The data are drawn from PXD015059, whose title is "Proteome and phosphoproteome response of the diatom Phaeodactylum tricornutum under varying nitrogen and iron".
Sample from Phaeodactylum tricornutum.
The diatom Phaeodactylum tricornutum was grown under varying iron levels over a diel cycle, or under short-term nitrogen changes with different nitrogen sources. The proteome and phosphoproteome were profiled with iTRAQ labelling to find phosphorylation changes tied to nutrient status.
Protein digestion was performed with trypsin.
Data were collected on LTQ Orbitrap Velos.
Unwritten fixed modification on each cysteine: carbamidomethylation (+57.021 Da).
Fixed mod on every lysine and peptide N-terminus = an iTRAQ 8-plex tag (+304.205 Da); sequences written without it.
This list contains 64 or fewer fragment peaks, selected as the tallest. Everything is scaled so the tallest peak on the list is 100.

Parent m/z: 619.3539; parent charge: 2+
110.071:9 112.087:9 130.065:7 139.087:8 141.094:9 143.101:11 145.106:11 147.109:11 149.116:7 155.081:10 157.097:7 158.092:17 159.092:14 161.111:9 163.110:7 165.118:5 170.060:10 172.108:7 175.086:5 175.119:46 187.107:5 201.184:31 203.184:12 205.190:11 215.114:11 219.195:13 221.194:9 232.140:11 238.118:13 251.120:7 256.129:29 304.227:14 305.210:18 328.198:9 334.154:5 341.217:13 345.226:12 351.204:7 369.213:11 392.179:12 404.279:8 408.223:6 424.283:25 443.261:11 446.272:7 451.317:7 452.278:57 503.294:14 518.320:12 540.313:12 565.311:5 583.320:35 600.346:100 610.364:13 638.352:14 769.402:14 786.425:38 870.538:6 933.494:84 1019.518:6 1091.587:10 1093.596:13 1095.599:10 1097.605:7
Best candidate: FWPGTLGR 99%
Mods: only the fixed ones; Intensity explained: 52%; Cleavages seen: 7 of 7; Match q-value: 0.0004; Protein: Acyl-coenzyme A oxidase N-terminal domain-containing protein (PTTT1_LOCUS38010, A0A8J9TIA5); Measured neutral mass: 1236.693 Da; Residues the ladder does not order: none
Assignments: 175.119 y1, 232.140 y2, 345.226 y3, 446.272 y4, 503.294 y5, 600.346 y6, 786.425 y7, 452.278 b1, 158.092 y1-NH3, 215.114 y2-NH3, 328.198 y3-NH3, 583.320 y6-NH3, 769.402 y7-NH3, 424.283 a1, 610.364 a2, 155.081 internal-PG, 238.118 internal-PGT-H2O, 256.129 internal-PGT, 369.213 internal-PGTL, 112.087 imm R-NH3, 159.092 imm W, 305.210 intact tag